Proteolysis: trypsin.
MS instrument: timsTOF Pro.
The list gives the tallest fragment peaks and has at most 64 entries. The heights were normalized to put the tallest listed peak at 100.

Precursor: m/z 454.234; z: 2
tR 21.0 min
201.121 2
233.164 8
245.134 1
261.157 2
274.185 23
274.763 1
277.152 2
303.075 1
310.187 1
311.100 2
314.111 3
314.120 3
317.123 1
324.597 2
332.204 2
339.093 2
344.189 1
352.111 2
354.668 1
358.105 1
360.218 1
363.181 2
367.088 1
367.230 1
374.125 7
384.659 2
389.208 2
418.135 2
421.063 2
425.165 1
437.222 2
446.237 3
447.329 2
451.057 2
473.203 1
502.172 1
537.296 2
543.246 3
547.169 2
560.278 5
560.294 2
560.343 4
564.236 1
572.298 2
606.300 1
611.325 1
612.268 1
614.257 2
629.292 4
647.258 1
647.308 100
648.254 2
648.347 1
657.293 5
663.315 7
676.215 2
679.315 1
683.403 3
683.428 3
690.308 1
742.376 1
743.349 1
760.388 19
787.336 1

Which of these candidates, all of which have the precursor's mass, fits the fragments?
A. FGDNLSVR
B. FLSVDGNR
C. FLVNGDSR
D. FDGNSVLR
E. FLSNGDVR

Best fit: E
Matches (b and y ions) = 2 for A, 4 for B, 3 for C, 1 for D and 7 for E.

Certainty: very strong, 99%
Fragment assignments:
  274.185 y2+
  389.208 y3+
  446.237 y4+
  560.278 y5+
  647.308 y6+
  760.388 y7+
  261.157 b2+
  543.246 y5-NH3+
  629.292 y6-H2O+
  742.376 y7-H2O+
  743.349 y7-NH3+
  233.164 a2+
  201.121 internal-LS
  374.125 internal-SNGD